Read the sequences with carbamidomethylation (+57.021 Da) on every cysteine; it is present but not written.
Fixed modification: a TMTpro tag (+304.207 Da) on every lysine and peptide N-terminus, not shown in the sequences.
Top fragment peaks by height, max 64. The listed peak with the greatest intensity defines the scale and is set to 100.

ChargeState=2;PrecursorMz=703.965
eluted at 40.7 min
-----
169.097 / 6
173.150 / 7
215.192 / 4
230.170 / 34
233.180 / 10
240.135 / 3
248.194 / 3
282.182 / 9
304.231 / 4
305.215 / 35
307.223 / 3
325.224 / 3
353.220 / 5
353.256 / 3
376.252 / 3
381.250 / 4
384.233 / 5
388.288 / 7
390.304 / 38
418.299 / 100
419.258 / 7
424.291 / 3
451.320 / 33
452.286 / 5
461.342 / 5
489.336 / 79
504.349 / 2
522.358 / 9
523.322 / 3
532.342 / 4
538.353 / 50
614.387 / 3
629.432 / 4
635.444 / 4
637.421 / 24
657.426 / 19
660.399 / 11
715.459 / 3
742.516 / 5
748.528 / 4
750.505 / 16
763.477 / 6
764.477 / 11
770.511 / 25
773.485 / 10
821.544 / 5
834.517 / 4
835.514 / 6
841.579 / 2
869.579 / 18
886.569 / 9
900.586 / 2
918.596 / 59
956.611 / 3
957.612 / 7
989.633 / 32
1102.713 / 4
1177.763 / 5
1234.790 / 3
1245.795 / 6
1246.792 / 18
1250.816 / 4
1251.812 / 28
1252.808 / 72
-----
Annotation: y_1 +K = 451.320, y_2 +S = 538.353, y_3 +V = 637.421, y_4 +L = 750.505, y_5 +A = 821.544, y_6 +P = 918.596, y_7 +A = 989.633, b_1 +I = 418.299, b_2 +A = 489.336, b_4 +PA = 657.426, b_5 +L = 770.511, b_6 +V = 869.579, b_7 +S = 956.611, y_6-H2O = 900.586, a_1 = 390.304, a_2 = 461.342, a_4 = 629.432, a_5 = 742.516, a_6 = 841.579, internal AP = 169.097, internal APA = 240.135, internal PAL = 282.182, internal APAL = 353.220, internal PALV = 381.250, tag ion = 305.215
Possible identities:
  IAPALVSK - 99%
Modifications: only the fixed ones
Monoisotopic mass: 1405.9154 Da
Explained intensity: 63%
Precursor neutral mass: 1405.915 Da
Peptide ends: one end was not made by the enzyme
Order not fixed by the main ion series: none

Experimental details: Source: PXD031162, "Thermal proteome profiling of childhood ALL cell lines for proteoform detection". Organism: Homo sapiens. Sample conditions: material: cells; health: childhood B cell precursor acute lymphoblastic leukemia; extract: soluble protein after heat treatment; fraction: 56. The protease used was trypsin. Acquisition: HCD on Q Exactive HF.